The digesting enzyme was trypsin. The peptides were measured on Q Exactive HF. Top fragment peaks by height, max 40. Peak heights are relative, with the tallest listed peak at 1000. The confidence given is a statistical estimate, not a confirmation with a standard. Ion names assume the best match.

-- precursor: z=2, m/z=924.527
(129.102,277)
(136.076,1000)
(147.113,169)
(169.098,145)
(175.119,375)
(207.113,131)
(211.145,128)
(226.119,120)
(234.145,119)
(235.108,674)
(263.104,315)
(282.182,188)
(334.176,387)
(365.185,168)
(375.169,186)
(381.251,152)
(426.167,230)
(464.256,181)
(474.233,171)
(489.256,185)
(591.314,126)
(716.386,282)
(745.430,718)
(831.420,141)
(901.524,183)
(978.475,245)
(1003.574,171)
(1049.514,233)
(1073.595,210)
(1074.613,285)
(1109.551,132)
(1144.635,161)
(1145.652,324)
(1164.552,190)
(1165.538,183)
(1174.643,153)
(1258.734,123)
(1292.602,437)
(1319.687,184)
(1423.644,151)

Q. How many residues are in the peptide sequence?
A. Residues: 19.

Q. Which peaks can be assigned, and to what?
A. 147.113 = y1 +K; 234.145 = y2 +S; 365.185 = y3 +M; 464.256 = y4 +V; 745.430 = y7 +PAL; 901.524 = y9 +GV; 1073.595 = y11 +AT; 1144.635 = y12 +A; 235.108 = b2 +YA; 334.176 = b3 +V; 591.314 = b6 +VSA; 129.102 = y1-H2O; 207.113 = a2; 169.098 = internal PA; 282.182 = internal PAL; 381.251 = internal VPAL; 136.076 = Y immonium

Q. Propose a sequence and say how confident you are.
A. YAVVSAIAATGVPALVMSK, 0.99

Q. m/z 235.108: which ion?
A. At m/z 235.108 the ion is b2, which denotes the first 2 residues (YA), charge 1+.

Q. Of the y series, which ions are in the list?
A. y1, y2, y3, y4, y7, y9, y11 and y12.